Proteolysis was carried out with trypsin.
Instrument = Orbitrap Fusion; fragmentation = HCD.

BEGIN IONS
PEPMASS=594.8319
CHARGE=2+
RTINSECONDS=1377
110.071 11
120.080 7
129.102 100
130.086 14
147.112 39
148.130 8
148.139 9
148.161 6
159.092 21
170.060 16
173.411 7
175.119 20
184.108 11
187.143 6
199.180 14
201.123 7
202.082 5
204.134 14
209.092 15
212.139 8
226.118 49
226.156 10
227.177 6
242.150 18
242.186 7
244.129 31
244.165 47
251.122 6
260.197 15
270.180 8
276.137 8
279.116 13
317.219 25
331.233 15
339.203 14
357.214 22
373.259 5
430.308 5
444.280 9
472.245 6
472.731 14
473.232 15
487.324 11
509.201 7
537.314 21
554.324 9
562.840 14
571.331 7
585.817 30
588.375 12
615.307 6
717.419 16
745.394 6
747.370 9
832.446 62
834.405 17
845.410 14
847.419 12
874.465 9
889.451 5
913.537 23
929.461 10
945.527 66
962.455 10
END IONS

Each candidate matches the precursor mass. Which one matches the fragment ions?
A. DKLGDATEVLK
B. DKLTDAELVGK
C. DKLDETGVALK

Answer: C
Matched b and y ions by option: 8 for A, 7 for B and 15 for C.

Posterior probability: 0.90
Assigned peaks: 147.112 (y_1), 260.197 (y_2), 331.233 (y_3), 430.308 (y_4), 487.324 (y_5), 244.165 (y_5^2), 588.375 (y_6), 717.419 (y_7), 832.446 (y_8), 945.527 (y_9), 537.314 (y_10^2), 244.129 (b_2), 357.214 (b_3), 472.245 (b_4), 929.461 (b_9), 129.102 (y_1-18), 130.086 (y_1-17), 242.186 (y_2-18), 226.118 (b_2-18), 339.203 (b_3-18), 585.817 (precursor-18^2)